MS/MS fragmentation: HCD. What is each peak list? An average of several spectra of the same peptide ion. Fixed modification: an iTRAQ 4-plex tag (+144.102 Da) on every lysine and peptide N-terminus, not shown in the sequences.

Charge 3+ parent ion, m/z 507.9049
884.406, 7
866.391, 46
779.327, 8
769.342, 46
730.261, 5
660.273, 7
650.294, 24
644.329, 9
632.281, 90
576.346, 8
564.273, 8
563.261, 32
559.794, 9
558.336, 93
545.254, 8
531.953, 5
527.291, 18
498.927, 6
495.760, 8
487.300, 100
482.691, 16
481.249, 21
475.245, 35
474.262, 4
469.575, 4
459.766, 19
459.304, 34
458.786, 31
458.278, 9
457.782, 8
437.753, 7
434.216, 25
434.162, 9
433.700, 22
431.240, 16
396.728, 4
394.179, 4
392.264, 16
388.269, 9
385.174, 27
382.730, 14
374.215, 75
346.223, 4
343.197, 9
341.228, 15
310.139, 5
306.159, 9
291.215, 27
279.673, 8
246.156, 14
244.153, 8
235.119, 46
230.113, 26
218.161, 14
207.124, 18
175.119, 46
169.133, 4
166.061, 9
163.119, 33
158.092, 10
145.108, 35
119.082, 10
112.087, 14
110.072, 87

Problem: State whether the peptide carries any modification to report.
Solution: Yes: phosphorylation on S7.

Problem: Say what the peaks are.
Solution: 175.119 y1 +R, 306.159 y2 +M, 434.216 y3 +Q, 563.261 y4 +E, 730.261 y5 +S[Phospho], 434.162 y6(2+) +H, 482.691 y7(2+) +P, 246.156 b1 +T, 374.215 b2 +Q, 487.300 b3 +L, 558.336 b4 +A, 396.728 b6(2+) +PH, 158.092 y1-17, 545.254 y4-18, 632.281 y5-98, 769.342 y6-98, 385.174 y6-98(2+), 866.391 y7-98, 433.700 y7-98(2+), 431.240 b7-98(2+), 495.760 b8-98(2+), 559.794 b9-98(2+), 218.161 a1, 346.223 a2, 459.304 a3, 475.245 precursor-98(3+), 207.124 int. PH-28, 235.119 int. PH, 110.072 imm. H, 112.087 imm. R-17, 145.108 cleaved tag, 564.273 y4 isotope

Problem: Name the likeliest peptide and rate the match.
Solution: TQLAPHS[Phospho]EQMR (99%)